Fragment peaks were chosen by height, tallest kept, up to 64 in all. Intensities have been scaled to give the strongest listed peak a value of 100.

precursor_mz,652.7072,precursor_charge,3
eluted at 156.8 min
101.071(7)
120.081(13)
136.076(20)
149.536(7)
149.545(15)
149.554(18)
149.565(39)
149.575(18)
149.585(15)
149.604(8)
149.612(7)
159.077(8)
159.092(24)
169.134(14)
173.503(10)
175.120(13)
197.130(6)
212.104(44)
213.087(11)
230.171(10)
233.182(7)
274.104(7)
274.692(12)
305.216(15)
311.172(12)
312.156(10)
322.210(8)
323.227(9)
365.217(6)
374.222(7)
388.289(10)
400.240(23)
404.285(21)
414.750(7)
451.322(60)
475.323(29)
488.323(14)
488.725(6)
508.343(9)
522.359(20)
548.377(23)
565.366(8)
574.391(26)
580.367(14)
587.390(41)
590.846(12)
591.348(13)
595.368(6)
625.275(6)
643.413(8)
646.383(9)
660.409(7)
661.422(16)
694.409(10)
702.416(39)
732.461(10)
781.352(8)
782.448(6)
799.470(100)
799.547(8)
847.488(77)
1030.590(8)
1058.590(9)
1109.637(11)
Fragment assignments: 175.120 -> y1+ +R, 488.323 -> y4+ +IVT, 587.390 -> y5+ +V, 702.416 -> y6+ +N[+0.9840], 799.470 -> y7+ +P, 400.240 -> y7++, 1109.637 -> y10+ +PNV, 404.285 -> b1+ +[+304.2071]-V, 475.323 -> b2+ +A, 574.391 -> b3+ +V, 661.422 -> b4+ +S, 732.461 -> b5+ +A, 847.488 -> b6+ +D, 1058.590 -> b8+ +PN, 782.448 -> y7-NH3+, 643.413 -> b4-H2O+, 1030.590 -> a8+, 159.077 -> int SA, 169.134 -> int VP-CO, 197.130 -> int VP, 212.104 -> int PN, 213.087 -> int DP, 274.104 -> int SAD, 311.172 -> int PNV, 312.156 -> int VPN[+0.9840], 305.216 -> tag ion
Best candidate: [+304.2071]-VAVSADPNVPN[+0.9840]VIVTR
ID confidence: very high, 99%
Alternative assignments: none in contention
Modifications: a TMTpro tag on the N-terminus and deamidation on N11; Error: -0.7 ppm; Matched intensity: 54%; From protein: Rho GDP-dissociation inhibitor 1 (Arhgdia, Q99PT1); Taxon: Mus musculus

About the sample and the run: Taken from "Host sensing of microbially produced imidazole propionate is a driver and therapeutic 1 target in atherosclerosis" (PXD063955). The material is from Mus musculus. The protein sample was treated with trypsin for digestion. MS2 spectra: HCD, acquired on Orbitrap Fusion.